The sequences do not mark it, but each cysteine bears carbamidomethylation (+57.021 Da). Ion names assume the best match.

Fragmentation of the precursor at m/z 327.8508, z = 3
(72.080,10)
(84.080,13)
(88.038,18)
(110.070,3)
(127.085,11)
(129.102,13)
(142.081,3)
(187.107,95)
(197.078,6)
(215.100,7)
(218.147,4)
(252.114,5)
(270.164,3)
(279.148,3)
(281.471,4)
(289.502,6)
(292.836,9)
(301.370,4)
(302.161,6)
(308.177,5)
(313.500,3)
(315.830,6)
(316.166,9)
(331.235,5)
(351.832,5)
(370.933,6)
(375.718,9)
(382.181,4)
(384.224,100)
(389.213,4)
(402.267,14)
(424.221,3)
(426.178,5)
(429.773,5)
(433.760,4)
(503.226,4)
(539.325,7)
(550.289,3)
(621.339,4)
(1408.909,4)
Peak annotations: 72.080 immonium V; 84.080 immonium K-NH3; 88.038 a1+; 110.070 immonium H; 129.102 y1-H2O+; 187.107 a2+; 215.100 b2+; 218.147 y2+; 270.164 y5++; 331.235 y3+; 375.718 y7-NH3++; 384.224 y7++; 402.267 y4+; 433.760 y8++; 539.325 y5+
ID: DVDLHALAK - 99%
Calculated monoisotopic mass: 980.5291 Da; Precursor error: +1.5 ppm; Share of listed intensity explained: 71%; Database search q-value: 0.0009; Measured neutral mass: 980.531 Da

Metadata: Species: Morus alba. The sample: material: suspension culture cells; extract: total protein, phenol extraction, tryptic digest. Enzyme: trypsin. Instrument: 6550 iFunnel Q-TOF LC/MS (fragmentation by CID).